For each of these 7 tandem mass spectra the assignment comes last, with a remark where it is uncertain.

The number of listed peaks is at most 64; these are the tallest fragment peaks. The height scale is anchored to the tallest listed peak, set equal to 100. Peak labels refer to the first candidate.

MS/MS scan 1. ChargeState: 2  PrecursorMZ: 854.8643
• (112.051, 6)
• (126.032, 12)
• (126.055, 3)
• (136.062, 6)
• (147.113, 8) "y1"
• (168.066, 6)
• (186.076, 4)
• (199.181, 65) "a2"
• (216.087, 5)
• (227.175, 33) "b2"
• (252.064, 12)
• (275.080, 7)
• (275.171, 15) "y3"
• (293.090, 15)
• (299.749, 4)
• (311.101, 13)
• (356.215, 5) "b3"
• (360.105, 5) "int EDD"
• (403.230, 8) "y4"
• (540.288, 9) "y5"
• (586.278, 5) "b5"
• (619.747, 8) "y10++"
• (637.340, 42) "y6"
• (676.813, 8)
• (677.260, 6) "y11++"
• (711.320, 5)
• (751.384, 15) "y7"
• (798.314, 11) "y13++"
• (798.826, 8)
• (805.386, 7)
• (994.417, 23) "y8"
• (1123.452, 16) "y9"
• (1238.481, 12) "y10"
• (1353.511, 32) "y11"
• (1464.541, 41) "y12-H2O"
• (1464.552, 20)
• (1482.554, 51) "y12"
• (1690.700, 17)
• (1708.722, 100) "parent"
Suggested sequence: LIEDDEY(ph)NPHQGAK
Certainty: firm
Not ruled out: none found
Modifications: phosphorylation on Y7
Observed mass: 1707.714 Da

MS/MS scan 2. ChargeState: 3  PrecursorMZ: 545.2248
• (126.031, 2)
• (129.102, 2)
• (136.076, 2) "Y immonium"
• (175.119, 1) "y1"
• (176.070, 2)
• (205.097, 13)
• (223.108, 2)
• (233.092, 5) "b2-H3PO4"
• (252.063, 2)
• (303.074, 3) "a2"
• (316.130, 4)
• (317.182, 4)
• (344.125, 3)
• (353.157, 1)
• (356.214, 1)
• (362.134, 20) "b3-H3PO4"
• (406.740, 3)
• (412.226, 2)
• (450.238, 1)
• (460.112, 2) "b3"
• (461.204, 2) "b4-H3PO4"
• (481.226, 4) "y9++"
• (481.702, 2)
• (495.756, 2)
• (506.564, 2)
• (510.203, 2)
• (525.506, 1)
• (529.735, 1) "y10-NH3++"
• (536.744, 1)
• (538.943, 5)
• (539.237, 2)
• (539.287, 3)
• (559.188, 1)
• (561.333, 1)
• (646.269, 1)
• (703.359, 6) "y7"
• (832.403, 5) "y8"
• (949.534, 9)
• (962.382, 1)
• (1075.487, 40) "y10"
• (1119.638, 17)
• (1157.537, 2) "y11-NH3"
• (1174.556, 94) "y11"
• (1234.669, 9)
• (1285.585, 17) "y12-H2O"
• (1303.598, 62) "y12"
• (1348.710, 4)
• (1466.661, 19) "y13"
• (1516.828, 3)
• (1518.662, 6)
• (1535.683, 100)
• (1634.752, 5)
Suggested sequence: S(ph)YEVNEEGSGGNRR
Certainty: firm
Not ruled out: none found
Modifications: phosphorylation on S1
Observed mass: 1632.653 Da

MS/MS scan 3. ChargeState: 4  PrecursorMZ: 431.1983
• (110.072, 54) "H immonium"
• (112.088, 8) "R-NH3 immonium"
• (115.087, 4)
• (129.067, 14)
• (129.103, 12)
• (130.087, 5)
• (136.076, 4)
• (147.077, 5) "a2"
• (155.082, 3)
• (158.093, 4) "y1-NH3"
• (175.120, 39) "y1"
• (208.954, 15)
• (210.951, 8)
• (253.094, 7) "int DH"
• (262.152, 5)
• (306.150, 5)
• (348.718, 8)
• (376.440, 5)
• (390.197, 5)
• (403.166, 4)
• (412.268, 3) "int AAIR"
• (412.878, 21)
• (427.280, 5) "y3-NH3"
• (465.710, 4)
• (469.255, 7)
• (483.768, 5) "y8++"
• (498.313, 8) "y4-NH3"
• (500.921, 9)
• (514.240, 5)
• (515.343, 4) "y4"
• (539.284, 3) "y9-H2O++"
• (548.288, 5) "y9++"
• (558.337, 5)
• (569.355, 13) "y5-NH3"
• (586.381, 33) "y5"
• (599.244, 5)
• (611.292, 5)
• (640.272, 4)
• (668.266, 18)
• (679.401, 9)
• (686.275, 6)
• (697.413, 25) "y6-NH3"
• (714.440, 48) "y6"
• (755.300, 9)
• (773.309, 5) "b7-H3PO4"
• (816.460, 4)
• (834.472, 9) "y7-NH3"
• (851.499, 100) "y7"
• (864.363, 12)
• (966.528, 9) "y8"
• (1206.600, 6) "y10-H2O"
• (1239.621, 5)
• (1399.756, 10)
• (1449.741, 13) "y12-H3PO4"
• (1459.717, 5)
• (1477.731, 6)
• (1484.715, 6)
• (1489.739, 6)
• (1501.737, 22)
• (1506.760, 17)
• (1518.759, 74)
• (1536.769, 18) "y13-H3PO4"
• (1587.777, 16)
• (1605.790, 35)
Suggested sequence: SSS(ph)REEDHQAAIRR
Certainty: tentative
Not ruled out: S(ph)SSREEDHQAAIRR (speculative); SS(ph)SREEDHQAAIRR (speculative)
The fragments leave the site open.
Observed mass: 1720.764 Da

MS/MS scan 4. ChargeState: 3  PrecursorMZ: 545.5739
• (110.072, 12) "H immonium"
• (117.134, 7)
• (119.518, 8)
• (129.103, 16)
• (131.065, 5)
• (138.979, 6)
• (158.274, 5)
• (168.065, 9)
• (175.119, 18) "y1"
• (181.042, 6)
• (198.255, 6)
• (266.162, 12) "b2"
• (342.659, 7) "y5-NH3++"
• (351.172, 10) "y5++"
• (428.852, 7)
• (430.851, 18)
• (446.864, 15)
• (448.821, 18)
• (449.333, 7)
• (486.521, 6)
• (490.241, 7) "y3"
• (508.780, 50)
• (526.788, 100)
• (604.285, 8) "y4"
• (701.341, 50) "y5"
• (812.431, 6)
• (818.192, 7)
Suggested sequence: HKTSQAS(ph)NPNWER
Certainty: tentative
Not ruled out: HKTS(ph)QASNPNWER (speculative); HKT(ph)SQASNPNWER (speculative)
The fragments leave the site open.
Observed mass: 1633.700 Da

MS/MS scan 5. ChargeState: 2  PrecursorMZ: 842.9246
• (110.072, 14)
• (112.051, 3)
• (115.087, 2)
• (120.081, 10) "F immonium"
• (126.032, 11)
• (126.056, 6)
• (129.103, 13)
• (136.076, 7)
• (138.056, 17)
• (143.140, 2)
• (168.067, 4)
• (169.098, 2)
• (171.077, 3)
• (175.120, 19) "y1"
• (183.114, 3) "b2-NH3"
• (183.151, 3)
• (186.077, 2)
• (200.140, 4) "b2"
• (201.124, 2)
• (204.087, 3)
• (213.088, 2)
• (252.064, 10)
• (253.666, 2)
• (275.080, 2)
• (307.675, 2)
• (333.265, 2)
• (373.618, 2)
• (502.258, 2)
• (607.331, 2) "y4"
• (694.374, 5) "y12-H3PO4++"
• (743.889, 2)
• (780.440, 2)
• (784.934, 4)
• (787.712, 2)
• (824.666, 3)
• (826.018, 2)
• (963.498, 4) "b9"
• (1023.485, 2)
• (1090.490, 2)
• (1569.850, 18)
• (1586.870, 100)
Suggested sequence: KAS(ph)ILEGLADEFRR
Certainty: good
Not ruled out: none found
Modifications: phosphorylation on S3
Observed mass: 1683.835 Da

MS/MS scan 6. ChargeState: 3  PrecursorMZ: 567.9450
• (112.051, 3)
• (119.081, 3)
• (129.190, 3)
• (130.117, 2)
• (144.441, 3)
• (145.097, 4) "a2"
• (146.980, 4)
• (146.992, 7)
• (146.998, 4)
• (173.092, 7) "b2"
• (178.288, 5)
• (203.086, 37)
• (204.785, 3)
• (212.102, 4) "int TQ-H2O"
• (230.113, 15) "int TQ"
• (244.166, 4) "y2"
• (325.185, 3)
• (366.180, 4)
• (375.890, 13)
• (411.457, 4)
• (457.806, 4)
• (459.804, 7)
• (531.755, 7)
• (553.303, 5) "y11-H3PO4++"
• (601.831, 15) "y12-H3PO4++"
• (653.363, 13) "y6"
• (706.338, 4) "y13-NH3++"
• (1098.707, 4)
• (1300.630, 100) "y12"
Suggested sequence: ATTQPPASKS(ph)PPSQPK
Certainty: fair
Not ruled out: ATTQPPAS(ph)KSPPSQPK (speculative)
The fragments leave the site open.
Observed mass: 1700.813 Da

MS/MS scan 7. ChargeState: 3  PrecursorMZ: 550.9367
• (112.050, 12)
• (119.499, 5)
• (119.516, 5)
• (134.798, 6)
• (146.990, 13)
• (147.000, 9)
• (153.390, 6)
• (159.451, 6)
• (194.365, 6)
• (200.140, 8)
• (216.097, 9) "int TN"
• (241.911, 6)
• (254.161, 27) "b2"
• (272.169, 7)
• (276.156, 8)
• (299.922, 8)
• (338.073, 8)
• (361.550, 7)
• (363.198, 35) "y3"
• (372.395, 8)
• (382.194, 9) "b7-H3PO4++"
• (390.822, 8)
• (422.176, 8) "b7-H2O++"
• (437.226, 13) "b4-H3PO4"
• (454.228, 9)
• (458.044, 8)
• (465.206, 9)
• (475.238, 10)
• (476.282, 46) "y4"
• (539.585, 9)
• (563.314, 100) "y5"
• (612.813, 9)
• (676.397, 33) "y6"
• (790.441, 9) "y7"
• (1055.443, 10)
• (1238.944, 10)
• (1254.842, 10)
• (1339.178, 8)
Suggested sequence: RPNS(ph)PQTNLSISTR
Certainty: firm
Not ruled out: none found
Modifications: phosphorylation on S4
Observed mass: 1649.788 Da

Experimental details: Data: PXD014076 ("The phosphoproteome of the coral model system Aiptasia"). Sample species: Exaiptasia diaphana. Enzyme used for proteolysis: trypsin. These are deconvoluted peaks, so an ion of higher charge, the precursor included, can appear at its 1+ m/z.